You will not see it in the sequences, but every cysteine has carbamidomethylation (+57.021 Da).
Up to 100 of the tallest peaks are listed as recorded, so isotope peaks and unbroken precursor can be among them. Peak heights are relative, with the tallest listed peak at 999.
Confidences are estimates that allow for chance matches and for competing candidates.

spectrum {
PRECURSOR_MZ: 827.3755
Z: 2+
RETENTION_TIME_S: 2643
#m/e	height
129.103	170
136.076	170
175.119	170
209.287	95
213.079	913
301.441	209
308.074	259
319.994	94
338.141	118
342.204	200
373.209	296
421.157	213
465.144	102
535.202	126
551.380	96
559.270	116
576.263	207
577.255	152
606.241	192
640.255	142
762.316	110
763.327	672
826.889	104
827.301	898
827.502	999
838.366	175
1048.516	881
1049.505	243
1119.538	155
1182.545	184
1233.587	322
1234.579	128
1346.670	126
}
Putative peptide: M(ox)CLNAPILSDSTCR
Posterior probability: 0.90
Modified residues: oxidation on M1 | Formula: C65H112N20O24S3 | Monoisotopic mass: 1652.7320 Da | Precursor error: +2.7 ppm | Intensity explained: 29% | Cleavages seen: 6 of 13 | Source protein: trypsin (prss1, Q561Z7) | Residues: 160-173 | Organism: Danio rerio | Cleavage: one end was not made by the enzyme | Order taken from the database: M1-C2, P6-I7, L8-C13
Marked peaks: 175.119 y1, 838.366 y7, 1048.516 y9, 1119.538 y10, 1233.587 y11, 1346.670 y12, 308.074 b2, 421.157 b3, 535.202 b4, 606.241 b5

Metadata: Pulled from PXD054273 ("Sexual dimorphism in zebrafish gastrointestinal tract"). The specimen is from Danio rerio. Sample conditions: material: gastrointestinal tract. The protein sample was treated with trypsin for digestion. Fragmentation: HCD; instrument: Q Exactive HF.